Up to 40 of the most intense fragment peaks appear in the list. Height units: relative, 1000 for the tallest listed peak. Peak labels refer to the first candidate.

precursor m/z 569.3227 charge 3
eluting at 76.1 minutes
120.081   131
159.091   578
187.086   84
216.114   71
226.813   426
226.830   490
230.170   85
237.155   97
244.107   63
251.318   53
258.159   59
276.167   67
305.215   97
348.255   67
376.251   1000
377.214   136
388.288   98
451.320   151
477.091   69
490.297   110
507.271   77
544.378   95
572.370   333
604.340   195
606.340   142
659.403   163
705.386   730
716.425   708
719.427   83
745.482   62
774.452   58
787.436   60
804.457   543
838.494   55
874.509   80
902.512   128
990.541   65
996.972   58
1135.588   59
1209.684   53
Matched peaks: 159.09 [W immonium] | 216.11 [internal GW-CO] | 244.11 [internal GW] | 258.16 [y2-H2O] | 276.17 [y2] | 305.22 [whole tag] | 348.26 [a1] | 376.25 [b1] | 377.21 [y3] | 490.30 [y4] | 544.38 [a3] | 572.37 [b3] | 604.34 [y5] | 659.40 [b4] | 705.39 [y6] | 716.43 [b5] | 787.44 [y7-NH3] | 804.46 [y7] | 874.51 [a6] | 902.51 [b6] | 990.54 [y8]
What it could be:
1. [+304.2071]-APVSGWVTNLTTR, 0.99
PTMs: a TMTpro tag on the N-terminus
Molecular formula: C70[13C]7H125N19[15N]2O22
Monoisotopic mass: 1704.9484 Da
Explained intensity: 70%
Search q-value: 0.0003
Neutral mass: 1704.946 Da
Order not fixed by the main ion series: P2-V3, T12-R13

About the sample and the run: The proteins had been digested by trypsin. Data were collected on Orbitrap Fusion Lumos.